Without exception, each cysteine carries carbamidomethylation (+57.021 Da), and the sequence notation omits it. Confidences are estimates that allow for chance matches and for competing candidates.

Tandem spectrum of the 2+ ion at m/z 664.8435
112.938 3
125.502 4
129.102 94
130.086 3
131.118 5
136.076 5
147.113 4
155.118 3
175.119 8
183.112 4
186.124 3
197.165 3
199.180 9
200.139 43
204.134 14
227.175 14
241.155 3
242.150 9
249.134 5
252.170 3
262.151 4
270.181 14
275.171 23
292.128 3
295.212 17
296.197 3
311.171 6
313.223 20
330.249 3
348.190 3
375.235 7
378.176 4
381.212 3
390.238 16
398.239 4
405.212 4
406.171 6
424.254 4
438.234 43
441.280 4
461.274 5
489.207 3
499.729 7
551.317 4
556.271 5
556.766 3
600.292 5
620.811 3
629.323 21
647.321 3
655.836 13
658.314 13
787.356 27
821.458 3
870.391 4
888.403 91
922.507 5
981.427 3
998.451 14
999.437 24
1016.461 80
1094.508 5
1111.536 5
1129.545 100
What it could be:
  AKLQTEN[Ammonia-loss]GELSR, 70%
Assignments: 175.119 [y1], 183.112 [b2-NH3], 200.139 [b2], 242.150 [internal LQ], 262.151 [y2], 295.212 [b3-H2O], 296.197 [b3-NH3], 313.223 [b3], 375.235 [y3], 424.254 [b4-NH3], 441.280 [b4], 499.729 [y9-H2O++], 556.271 [y10-H2O++], 556.766 [y10-NH3++], 620.811 [y11-NH3++], 629.323 [y11++], 655.836 [precursor-H2O++], 658.314 [y6], 787.356 [y7], 870.391 [y8-H2O], 888.403 [y8], 998.451 [y9-H2O], 999.437 [y9-NH3], 1016.461 [y9], 1111.536 [y10-H2O], 1129.545 [y10]

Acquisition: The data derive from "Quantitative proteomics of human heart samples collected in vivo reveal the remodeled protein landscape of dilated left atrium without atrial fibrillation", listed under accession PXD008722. Source organism: Homo sapiens. Recorded for this sample: material: right atrium biopsy; clinical group: mitral valve regurgitation; fraction: 9. Enzyme used for proteolysis: trypsin. Instrument: Q Exactive, HCD.